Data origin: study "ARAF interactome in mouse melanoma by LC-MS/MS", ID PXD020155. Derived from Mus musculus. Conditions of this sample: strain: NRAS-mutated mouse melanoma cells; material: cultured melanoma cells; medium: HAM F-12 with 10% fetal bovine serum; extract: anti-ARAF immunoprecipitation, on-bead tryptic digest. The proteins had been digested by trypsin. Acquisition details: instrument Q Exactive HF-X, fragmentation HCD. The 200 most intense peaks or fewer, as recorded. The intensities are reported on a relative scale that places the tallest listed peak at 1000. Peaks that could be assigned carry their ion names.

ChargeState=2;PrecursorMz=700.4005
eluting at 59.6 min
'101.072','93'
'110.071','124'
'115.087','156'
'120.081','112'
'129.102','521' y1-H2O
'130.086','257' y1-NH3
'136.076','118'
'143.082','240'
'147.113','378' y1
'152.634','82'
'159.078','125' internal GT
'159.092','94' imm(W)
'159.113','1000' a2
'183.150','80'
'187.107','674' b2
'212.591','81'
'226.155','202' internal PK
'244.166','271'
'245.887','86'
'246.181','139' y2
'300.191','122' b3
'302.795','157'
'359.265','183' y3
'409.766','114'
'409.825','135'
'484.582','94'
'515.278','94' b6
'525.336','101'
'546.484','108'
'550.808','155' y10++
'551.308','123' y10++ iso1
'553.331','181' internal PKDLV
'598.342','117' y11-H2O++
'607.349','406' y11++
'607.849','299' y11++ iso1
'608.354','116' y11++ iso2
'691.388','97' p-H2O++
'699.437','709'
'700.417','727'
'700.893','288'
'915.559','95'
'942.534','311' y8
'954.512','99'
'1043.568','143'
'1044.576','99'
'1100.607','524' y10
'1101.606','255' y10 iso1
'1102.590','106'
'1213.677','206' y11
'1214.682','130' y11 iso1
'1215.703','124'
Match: SVLGTGWPKDLVK [high, 99%]
Mods: none | Calculated mass: 1398.7871 Da | Mass error: -0.5 ppm | Source protein: HECT domain E3 ubiquitin protein ligase 4 (Hectd4, E9Q2E4) | Residues: 1138-1150